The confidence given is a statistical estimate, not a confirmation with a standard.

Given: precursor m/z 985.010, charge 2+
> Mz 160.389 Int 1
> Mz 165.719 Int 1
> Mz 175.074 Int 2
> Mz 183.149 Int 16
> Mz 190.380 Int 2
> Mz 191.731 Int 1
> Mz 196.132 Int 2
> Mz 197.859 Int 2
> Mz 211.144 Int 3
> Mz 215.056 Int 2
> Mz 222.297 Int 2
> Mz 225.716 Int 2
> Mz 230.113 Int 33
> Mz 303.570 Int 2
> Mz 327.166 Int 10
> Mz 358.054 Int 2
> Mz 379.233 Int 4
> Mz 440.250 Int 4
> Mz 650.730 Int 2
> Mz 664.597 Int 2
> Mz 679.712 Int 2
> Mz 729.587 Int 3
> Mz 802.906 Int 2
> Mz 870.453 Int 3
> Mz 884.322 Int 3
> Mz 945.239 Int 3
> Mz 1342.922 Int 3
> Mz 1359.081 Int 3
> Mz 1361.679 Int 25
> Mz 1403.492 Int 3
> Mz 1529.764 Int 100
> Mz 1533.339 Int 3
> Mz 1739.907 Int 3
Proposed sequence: TQPIPAPVEDSVSSTIEAK
Assignment confidence: 0.60
Neutral mass: 1968.005 Da
Identified fragments:
int PI-28: 183.149
int PI: 211.144
b2: 230.113
b3: 327.166
int PIPA: 379.233
b4: 440.250
y17^2+: 870.453
y13: 1361.679
y15: 1529.764
y17: 1739.907

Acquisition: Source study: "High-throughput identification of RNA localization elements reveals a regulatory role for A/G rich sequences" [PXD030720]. Taxonomy: Mus musculus. Desthiobiotinylated in vitro transcribed RNA probes on streptavidin beads incubated with differentiated CAD or N2a cell lysate; eluates TCA-precipitated, microwave-assisted trypsin digestion; nanoAcquity UPLC with Q Exactive, HCD; MaxQuant label-free. Sample details: material: RNA pull-down eluate from differentiated neuronal cell lysate; extract: desthiobiotinylated RNA affinity purification. The protease here was trypsin. Spectrometer: Q Exactive HF. These are deconvoluted peaks, so an ion of higher charge, the precursor included, can appear at its 1+ m/z.